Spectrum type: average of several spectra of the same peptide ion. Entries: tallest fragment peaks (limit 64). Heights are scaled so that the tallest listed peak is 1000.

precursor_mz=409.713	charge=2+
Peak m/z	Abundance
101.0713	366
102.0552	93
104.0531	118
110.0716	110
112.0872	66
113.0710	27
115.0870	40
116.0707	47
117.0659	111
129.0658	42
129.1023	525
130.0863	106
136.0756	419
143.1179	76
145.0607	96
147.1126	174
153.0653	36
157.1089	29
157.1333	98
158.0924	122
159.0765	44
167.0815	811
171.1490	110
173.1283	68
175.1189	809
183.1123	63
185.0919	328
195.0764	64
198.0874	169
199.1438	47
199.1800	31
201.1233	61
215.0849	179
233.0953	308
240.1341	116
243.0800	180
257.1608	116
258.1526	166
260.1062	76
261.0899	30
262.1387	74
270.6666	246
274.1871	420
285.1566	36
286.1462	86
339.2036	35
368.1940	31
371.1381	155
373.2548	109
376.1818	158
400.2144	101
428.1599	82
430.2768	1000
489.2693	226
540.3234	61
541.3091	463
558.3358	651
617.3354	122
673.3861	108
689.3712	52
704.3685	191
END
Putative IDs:
#1 EMQGVVR | confident, 99%
Chemical formula: C33H59N11O11S
Calculated mass: 817.4116 Da
Explained intensity: 50%
Cleavages seen: 6 of 6
From protein: Uncharacterized sulfatase YdeN (ydeN, P77318)
Order taken from the database: none
Peak identities: {"175.1189": "y1", "274.1871": "y2", "373.2548": "y3", "430.2768": "y4", "558.3358": "y5", "689.3712": "y6", "261.0899": "b2", "157.1089": "y1-H2O", "158.0924": "y1-NH3", "257.1608": "y2-NH3", "541.3091": "y5-NH3", "243.0800": "b2-H2O", "371.1381": "b3-H2O", "428.1599": "b4-H2O", "102.0552": "a1", "233.0953": "a2", "171.1490": "internal VV-CO", "199.1438": "internal VV", "260.1062": "internal MQ", "285.1566": "internal QGV", "101.0713": "Imm-Q", "104.0531": "Imm-M", "112.0872": "Imm-R-NH3"}

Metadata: This one is from Escherichia coli. Dissociation method: HCD.